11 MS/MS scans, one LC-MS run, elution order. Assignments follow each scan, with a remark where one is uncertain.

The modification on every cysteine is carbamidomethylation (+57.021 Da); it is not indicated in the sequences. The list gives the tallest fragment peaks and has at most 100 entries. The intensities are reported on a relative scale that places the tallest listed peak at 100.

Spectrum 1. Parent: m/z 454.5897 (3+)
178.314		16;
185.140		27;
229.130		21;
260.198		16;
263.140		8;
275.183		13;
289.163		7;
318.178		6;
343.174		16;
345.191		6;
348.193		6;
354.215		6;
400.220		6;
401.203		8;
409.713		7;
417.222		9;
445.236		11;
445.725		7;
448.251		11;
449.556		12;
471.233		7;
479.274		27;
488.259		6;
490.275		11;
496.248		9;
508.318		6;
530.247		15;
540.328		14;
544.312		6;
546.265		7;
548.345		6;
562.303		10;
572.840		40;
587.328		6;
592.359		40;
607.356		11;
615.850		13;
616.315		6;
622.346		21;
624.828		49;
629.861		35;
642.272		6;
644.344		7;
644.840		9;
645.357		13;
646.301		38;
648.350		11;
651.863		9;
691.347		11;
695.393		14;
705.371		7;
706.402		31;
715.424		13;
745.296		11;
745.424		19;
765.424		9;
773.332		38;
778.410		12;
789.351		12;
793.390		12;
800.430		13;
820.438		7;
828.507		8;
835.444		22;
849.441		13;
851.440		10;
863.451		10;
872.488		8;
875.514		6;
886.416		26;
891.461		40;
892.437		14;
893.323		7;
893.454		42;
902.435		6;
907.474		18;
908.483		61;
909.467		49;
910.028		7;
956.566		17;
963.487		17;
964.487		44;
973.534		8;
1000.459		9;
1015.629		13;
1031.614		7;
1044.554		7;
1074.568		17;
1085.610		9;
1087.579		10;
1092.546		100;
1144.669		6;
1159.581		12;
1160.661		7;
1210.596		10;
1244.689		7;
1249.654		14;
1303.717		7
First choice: QGERVKIQEKF, probability 0.90
Assignments:
ion	m/z
c8	956.566
c6	715.424
c10^2+	607.356
z5	648.350
c9	1085.610
c7	828.507
z9	1160.661
z8	1031.614
b4	471.233
c5	587.328
c4	488.259
z7	875.514

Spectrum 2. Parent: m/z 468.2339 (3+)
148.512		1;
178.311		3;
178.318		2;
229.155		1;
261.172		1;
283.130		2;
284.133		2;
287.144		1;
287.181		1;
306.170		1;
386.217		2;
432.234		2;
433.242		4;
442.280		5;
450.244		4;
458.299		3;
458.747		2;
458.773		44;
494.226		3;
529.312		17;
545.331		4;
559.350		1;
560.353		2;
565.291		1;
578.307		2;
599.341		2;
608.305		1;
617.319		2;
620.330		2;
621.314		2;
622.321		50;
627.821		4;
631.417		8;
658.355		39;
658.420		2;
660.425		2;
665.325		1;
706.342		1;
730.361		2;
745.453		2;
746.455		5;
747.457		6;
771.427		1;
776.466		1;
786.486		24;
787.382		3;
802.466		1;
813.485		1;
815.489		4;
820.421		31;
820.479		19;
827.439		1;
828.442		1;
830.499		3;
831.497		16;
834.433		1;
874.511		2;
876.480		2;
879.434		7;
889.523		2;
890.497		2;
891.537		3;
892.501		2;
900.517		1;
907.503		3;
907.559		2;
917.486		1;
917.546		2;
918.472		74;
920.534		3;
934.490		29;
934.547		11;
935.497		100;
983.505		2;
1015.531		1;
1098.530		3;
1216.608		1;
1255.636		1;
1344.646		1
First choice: GNSNRPSGVPDRF, probability 0.25
Assignments:
ion	m/z
c12^2+	627.821
c11	1098.530
c8	787.382
z5	617.319
c7	730.361
c10	983.505
z9+H	1015.531
z11^2+	608.305
z2	306.170
z12^2+	665.325
z11+H	1216.608

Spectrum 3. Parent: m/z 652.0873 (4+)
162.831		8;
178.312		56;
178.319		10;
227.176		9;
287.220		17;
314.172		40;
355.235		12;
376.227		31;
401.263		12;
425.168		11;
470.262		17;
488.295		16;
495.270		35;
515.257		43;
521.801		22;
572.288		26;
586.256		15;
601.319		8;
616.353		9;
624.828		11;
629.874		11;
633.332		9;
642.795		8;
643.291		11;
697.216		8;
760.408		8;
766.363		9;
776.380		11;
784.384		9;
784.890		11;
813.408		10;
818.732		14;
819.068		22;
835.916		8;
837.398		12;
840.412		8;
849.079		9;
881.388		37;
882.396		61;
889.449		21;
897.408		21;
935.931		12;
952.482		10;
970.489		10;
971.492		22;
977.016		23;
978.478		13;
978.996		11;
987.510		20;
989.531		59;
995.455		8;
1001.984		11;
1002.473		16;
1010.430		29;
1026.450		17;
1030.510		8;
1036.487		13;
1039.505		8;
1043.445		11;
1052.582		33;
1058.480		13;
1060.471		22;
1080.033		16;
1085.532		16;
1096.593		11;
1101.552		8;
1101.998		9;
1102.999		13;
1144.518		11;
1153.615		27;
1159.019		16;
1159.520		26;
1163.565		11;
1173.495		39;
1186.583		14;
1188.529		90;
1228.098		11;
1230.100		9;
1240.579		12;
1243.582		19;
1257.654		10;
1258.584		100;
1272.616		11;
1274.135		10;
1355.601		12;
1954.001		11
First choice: no reliable match

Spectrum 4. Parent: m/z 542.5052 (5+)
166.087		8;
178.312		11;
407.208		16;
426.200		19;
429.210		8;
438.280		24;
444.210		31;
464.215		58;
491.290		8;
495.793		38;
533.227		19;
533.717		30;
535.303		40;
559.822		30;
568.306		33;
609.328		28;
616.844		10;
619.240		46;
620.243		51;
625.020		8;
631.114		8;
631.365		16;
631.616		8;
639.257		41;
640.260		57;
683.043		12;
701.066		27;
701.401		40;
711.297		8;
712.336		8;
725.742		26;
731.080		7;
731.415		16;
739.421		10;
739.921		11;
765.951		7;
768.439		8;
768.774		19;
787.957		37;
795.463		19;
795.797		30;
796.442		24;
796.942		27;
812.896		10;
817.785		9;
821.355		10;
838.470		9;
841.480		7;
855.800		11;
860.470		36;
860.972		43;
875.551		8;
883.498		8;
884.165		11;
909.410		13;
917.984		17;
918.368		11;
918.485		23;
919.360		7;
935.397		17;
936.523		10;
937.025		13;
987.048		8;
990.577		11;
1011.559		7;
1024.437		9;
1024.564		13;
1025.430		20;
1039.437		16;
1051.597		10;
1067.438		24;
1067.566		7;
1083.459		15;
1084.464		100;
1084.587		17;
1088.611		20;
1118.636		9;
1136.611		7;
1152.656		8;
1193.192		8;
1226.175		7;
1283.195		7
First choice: KNM(ox)KKIVDQNTKLAPETKAVIHW, probability 0.99
Assignments:
ion	m/z
z15^2+ 13C	860.972
c4	535.303
c18^3+ 13C	701.401
c8^2+	495.793
c13^2+	787.957
z15^2+	860.470
z10^2+	568.306
c21^3+ 13C	795.797
c9^2+	559.822
z5	609.328
z14^2+ 13C	796.942
c18^3+	701.066
z19^3+	725.742
z14^2+	796.442
c7^2+	438.280
z16^2+ 13C	918.485
c21^3+	795.463
z20^3+ 13C	768.774
b9-NH3	1084.587
z16^2+	917.984
c3	407.208
c12^2+	731.415
c16^2+ 13C	937.025
z18^3+	683.043
c8	990.577
z13^2+ 13C	739.921
c10^2+	616.844
z13^2+	739.421
c16^2+	936.523
c9	1118.636
z7	838.470
c7	875.551
c17^2+	987.048
z20^3+	768.439
y19^3+	731.080
z10+H	1136.611

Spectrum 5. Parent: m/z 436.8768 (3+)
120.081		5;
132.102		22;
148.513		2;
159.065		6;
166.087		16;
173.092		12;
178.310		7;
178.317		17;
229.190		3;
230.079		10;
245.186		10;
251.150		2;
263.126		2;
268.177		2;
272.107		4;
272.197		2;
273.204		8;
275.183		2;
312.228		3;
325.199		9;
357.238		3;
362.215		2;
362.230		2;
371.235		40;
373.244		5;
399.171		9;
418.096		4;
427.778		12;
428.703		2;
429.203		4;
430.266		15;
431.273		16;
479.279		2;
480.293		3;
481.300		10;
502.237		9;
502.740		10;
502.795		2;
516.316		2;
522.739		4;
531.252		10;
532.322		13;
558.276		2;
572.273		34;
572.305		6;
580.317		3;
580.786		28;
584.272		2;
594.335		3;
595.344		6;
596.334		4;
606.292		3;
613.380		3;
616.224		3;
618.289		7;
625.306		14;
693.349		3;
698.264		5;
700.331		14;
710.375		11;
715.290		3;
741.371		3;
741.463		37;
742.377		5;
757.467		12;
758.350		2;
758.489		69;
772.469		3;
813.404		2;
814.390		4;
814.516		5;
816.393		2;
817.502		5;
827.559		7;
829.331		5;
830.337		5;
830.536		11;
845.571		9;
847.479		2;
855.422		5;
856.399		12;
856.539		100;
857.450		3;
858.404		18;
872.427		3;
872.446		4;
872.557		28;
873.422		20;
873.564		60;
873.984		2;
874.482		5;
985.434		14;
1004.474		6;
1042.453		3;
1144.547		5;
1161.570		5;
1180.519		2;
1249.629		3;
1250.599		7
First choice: IHGRNM(ox)DFGVF, probability 0.99
Assignments:
ion	m/z
b10^2+	572.273
c10^2+	580.786
y1	166.087
z8	985.434
c7-H	856.399
c8^2+	502.740
c9^2+	531.252
c4	481.300
c3	325.199
c5	595.344
c8	1004.474
c6	742.377
immonium F	120.081
z7+H	830.337
z7	829.331
b9^2+	522.739
c7^2+	429.203
z9	1042.453
z6	715.290
c4-H	480.293
c6-H	741.371
c5-H	594.335
y5	584.272
b2	251.150
c2	268.177
z10+H	1180.519

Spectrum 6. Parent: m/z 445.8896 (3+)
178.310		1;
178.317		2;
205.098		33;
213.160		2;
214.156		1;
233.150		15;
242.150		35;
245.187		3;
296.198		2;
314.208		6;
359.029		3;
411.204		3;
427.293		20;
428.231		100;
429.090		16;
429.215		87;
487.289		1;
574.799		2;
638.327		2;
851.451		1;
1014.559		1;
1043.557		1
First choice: no confident match

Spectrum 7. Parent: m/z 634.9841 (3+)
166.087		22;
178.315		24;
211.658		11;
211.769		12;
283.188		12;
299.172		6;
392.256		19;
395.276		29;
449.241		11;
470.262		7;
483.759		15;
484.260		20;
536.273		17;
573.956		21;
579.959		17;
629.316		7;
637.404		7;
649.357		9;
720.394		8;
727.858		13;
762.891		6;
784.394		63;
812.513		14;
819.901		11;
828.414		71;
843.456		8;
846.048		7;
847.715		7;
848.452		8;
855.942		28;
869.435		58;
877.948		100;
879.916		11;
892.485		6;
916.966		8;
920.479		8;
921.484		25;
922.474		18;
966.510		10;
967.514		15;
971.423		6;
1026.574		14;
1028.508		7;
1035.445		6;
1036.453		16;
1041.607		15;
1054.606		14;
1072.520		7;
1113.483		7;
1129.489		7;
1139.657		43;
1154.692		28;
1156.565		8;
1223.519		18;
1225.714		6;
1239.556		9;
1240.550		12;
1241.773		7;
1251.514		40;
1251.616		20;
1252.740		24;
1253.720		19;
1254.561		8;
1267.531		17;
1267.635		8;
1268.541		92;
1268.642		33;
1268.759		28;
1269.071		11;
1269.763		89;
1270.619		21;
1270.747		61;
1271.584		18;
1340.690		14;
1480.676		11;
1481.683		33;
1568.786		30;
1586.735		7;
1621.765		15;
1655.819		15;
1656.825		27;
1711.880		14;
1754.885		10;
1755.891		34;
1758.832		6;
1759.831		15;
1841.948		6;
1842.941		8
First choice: KHRLEDM(ox)EQALSPSVF, probability 0.99
Assignments:
ion	m/z
c15^2+	877.948
c14^2+	828.414
b15^2+	869.435
y13	1481.683
c13	1568.786
c14 13C	1656.825
y1	166.087
c10-H	1270.619
y5	536.273
z15+H	1759.831
z14	1621.765
c14	1655.819
b12^2+	727.858
c2	283.188
y11 13C	1240.550
y4	449.241
b14^2+	819.901
z15^2+	879.916
c15	1754.885
y11	1239.556
y6	649.357
y7	720.394
y8	848.452
parent-NH3^3+	629.316
c8	1072.520
z15	1758.832

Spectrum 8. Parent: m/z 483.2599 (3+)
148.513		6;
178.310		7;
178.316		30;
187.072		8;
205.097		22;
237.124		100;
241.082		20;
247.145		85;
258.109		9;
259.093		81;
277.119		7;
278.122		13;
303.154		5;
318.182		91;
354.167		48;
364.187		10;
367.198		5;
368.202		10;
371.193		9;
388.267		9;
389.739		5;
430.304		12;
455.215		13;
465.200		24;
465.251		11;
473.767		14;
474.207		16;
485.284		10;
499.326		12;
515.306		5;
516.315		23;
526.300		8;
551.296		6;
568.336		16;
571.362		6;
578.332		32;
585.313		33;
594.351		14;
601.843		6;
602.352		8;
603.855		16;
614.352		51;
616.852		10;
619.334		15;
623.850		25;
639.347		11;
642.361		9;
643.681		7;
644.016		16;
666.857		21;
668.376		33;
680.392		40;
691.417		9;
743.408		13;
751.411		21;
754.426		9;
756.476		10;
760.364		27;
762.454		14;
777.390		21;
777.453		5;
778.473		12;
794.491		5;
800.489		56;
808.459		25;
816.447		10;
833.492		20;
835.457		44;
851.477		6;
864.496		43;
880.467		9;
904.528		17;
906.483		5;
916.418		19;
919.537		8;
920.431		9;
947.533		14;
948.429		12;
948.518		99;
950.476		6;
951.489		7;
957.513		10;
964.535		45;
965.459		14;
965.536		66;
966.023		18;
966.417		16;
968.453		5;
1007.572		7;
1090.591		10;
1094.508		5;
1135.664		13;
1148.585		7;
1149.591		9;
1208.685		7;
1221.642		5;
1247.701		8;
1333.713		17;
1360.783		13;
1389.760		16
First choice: unassigned

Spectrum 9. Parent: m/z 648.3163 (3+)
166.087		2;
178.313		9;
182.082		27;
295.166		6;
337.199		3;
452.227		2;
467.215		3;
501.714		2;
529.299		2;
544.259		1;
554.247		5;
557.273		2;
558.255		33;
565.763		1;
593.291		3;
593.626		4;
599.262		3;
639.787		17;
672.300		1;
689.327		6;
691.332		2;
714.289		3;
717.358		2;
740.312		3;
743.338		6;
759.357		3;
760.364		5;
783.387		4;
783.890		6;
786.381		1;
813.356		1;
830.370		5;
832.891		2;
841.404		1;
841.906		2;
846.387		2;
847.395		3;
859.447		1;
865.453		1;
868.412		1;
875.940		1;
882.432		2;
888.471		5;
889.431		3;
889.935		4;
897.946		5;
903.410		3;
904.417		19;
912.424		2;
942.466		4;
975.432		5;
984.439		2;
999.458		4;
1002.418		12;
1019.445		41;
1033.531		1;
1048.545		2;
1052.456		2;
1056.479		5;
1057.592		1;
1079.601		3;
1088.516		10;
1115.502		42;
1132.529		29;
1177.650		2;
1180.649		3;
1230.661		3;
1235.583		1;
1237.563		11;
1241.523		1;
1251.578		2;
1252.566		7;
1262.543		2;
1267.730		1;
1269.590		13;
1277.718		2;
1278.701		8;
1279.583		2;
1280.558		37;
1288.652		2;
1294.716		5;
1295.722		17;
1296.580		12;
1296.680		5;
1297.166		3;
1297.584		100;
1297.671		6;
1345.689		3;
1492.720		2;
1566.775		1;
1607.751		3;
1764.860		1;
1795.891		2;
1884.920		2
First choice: YRDM(ox)DVVSGRSVPADIF, probability 0.90
Assignments:
ion	m/z
c14^2+	783.890
c16^2+	897.946
c9	1056.479
z8	888.471
b16^2+ 13C	889.935
c8	999.458
c4	599.262
z13	1345.689
c2	337.199
b16^2+	889.431
z15	1607.751
z12	1230.661
c5	714.289
c3	452.227
b15^2+	832.891
y10	1048.545
b12^2+	691.332
z14	1492.720
c15^2+ 13C	841.906
z16^2+	882.432
y1	166.087
c7	912.424
c14	1566.775
c15^2+	841.404
z10+H	1033.531
z16+H	1764.860
c6	813.356

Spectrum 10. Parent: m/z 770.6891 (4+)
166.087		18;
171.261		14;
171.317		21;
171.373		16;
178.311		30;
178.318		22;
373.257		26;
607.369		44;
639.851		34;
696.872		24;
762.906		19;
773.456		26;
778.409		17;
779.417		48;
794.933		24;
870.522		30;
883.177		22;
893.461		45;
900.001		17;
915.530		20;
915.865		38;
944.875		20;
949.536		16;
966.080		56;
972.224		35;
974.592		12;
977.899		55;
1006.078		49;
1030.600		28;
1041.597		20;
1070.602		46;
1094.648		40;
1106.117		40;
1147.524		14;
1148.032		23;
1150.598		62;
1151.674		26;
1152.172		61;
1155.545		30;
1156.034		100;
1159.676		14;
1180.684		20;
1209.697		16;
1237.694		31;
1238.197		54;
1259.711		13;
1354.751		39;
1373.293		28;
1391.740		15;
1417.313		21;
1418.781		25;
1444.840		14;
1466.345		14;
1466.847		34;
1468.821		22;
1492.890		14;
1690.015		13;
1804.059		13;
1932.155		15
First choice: not identified

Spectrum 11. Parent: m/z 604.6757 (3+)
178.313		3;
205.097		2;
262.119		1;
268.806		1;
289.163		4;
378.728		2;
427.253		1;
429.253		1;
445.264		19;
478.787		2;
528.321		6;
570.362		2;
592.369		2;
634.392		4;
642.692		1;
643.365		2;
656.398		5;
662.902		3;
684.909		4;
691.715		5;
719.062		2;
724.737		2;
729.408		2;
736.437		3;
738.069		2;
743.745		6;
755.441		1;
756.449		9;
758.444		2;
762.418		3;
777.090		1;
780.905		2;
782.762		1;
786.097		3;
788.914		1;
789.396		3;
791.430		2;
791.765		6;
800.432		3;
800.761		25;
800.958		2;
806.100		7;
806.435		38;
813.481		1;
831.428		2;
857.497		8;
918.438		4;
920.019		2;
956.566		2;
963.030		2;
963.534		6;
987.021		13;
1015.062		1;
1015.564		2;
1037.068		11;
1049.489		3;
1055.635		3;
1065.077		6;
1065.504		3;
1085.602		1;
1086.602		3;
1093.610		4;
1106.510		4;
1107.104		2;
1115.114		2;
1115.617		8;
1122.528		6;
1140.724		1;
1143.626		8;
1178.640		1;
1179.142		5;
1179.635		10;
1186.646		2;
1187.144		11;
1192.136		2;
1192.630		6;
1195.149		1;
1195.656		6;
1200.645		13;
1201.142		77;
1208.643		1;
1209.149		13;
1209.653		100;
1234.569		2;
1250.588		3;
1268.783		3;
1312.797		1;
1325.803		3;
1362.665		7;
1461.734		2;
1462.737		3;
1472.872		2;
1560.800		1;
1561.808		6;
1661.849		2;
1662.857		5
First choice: no reliable match

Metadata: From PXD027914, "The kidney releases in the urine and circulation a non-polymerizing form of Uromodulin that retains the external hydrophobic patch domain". Sample species: Homo sapiens. Protease for the digest: chymotrypsin. For these spectra the fragmentation method was EThcD.